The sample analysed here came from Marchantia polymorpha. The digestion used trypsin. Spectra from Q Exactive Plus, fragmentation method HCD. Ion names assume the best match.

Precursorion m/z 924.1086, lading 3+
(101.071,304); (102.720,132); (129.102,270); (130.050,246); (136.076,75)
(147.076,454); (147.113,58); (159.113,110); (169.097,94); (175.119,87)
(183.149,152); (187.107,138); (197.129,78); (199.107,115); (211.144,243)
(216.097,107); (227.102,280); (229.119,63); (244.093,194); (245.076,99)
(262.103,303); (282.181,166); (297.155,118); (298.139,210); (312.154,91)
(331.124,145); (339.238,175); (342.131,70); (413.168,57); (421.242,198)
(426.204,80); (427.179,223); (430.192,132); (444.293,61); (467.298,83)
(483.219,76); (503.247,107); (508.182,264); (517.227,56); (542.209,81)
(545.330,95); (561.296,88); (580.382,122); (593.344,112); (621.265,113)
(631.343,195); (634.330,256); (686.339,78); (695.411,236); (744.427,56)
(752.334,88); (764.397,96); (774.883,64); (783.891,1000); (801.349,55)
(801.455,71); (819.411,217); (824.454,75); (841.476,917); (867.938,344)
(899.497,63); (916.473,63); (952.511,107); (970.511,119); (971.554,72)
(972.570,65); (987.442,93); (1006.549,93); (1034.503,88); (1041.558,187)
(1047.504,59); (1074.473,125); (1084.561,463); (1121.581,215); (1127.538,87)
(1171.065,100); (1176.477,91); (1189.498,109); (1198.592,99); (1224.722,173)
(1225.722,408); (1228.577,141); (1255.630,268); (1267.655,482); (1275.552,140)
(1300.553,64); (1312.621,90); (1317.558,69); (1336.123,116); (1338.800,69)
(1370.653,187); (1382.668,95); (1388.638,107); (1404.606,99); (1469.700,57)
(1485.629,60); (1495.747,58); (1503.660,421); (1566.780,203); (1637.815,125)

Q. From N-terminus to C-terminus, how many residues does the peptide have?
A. 24 residues in total.

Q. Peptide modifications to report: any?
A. No, none to report.

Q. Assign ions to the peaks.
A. 147.08 is y1, 262.10 is y2, 503.25 is y4, 631.34 is y5, 744.43 is y6, 841.48 is y7, 421.24 is y7 2+, 970.51 is y8, 1041.56 is y9, 1267.66 is y11, 634.33 is y11 2+, 1382.67 is y12, 1495.75 is y13, 1034.50 is y18 2+, 1127.54 is y19 2+, 1171.07 is y20 2+, 1228.58 is y21 2+, 1336.12 is y23 2+, 187.11 is b2, 430.19 is b4, 517.23 is b5, 1176.48 is b10, 1275.55 is b11, 1388.64 is b12, 1503.66 is b13, 752.33 is b13 2+, 1312.62 is b23 2+, 130.05 is y1-NH3, 244.09 is y2-H2O, 245.08 is y2-NH3, 824.45 is y7-NH3, 952.51 is y8-H2O, 169.10 is b2-H2O, 297.16 is b3-H2O, 298.14 is b3-NH3, 413.17 is b4-NH3, 159.11 is a2, 199.11 is internal-PE-CO, 216.10 is internal-SQ, 227.10 is internal-PE, 229.12 is internal-LD, 331.12 is internal-SQD, 339.24 is internal-PLK, 342.13 is internal-DPE, 427.18 is internal-PEAE, 467.30 is internal-PLKQ, 580.38 is internal-PLKQL, 695.41 is internal-PLKQLD, 101.07 is imm(Q)

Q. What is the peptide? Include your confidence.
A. VSQDSWDDDKVLDPEAEPLKQLDQ
How sure: 0.99
Probably mixed in: LPAPVDGNPADEVEGVIR, charge 2, m/z 924.48; its peaks: 175.12 is y1, 211.14 is b2, 282.18 is b3, 444.29 is y4, 764.40 is b8, 916.47 is y8, 1047.50 is b11, 1084.56 is y10, 1255.63 is y12, 1370.65 is y13, 1566.78 is y15, 1637.82 is y16